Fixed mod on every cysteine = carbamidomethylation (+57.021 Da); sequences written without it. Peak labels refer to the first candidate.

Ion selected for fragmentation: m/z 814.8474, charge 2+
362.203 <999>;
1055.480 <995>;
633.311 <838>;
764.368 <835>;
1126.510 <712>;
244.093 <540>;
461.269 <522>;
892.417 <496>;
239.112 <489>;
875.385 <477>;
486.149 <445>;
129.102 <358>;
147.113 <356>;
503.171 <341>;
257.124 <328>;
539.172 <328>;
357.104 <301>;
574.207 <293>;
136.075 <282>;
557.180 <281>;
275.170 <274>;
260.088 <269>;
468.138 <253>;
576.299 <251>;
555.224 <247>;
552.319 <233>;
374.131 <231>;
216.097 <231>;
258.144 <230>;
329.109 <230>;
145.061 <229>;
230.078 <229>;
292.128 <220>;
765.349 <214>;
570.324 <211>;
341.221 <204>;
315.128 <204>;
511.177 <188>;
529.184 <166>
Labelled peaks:
* 147.113 = y1 +K
* 275.170 = y2 +Q
* 362.203 = y3 +S
* 461.269 = y4 +V
* 576.299 = y5 +D
* 633.311 = y6 +G
* 764.368 = y7 +M
* 892.417 = y8 +Q
* 1055.480 = y9 +Y
* 1126.510 = y10 +A
* 145.061 = b2 +SG
* 260.088 = b3 +D
* 374.131 = b4 +N
* 503.171 = b5 +E
* 574.207 = b6 +A
* 129.102 = y1-H2O
* 258.144 = y2-NH3
* 875.385 = y8-NH3
* 357.104 = b4-NH3
* 486.149 = b5-NH3
* 557.180 = b6-NH3
* 216.097 = internal SQ
* 230.078 = internal DN
* 244.093 = internal NE
* 292.128 = internal YQ
* 315.128 = internal NEA
* 136.075 = Imm-Y
Best hit: SGDNEAYQMGDVSQK - 0.99
Formula: C65H101N19O28S
Monoisotopic mass: 1627.6784 Da
Precursor mass error: +1.1 ppm
Explained intensity: 79%
Cleavages seen: 13 of 14
Protein: Single-stranded DNA-binding protein, mitochondrial (Ssbp1, P28042)
Order taken from the database: S1-G2

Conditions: The sample was obtained from Rattus norvegicus. Sample details: material: neonatal cardiomyocyte and sympathetic neuron co-culture cells; treatment: co-culture with sympathetic stellate neurons. Proteins were proteolysed with trypsin. Acquisition instrument: Q Exactive.